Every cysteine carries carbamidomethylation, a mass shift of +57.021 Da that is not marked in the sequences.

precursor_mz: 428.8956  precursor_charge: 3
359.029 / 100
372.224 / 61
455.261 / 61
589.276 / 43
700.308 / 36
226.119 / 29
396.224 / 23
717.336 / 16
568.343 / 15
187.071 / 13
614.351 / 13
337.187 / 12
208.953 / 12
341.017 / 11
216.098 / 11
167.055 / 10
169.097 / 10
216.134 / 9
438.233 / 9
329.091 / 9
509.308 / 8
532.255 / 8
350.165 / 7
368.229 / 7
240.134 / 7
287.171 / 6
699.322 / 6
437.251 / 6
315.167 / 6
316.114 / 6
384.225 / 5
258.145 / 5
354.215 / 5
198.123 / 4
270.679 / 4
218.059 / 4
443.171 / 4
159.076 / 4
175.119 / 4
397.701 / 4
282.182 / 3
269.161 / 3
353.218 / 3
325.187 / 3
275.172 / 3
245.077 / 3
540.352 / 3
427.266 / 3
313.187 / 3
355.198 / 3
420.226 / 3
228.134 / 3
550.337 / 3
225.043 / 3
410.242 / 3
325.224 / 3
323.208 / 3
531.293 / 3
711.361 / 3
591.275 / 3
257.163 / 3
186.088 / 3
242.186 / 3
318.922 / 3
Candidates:
* SKAPALQGCPQK: 0.99
Mods: only the fixed ones
Monoisotopic mass: 1283.6656 Da
Precursor mass error: -0.5 ppm
Explained intensity: 57%
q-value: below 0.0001
From protein: Small ribosomal subunit protein uS12 (rpsL1, O70089)
Taxon: Aquifex aeolicus
Neutral mass: 1283.665 Da
Interpreted peaks: 169.097 internal AP; 186.088 internal QG; 198.123 b2-H2O; 216.134 b2; 218.059 internal GC; 226.119 internal PQ; 228.134 b5++; 240.134 internal APA; 257.163 y2-H2O; 258.145 y2-NH3; 269.161 b3-H2O; 275.172 y2; 282.182 internal PAL; 287.171 b3; 313.187 internal ALQ; 353.218 internal APAL; 354.215 y3-H2O; 355.198 y3-NH3; 368.229 internal KAPA; 372.224 y3; 384.225 b4; 410.242 internal PALQ; 427.266 a5; 437.251 b5-H2O; 438.233 b5-NH3; 443.171 internal QGCP; 455.261 b5; 532.255 y4; 540.352 a6; 550.337 b6-H2O; 568.343 b6; 589.276 y5; 700.308 y6-NH3; 717.336 y6

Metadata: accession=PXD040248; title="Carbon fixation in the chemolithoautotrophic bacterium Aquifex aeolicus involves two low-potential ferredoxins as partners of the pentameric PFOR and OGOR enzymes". The material is from Aquifex aeolicus. The digestion used trypsin. Mass spectrometer Q Exactive, fragmentation HCD.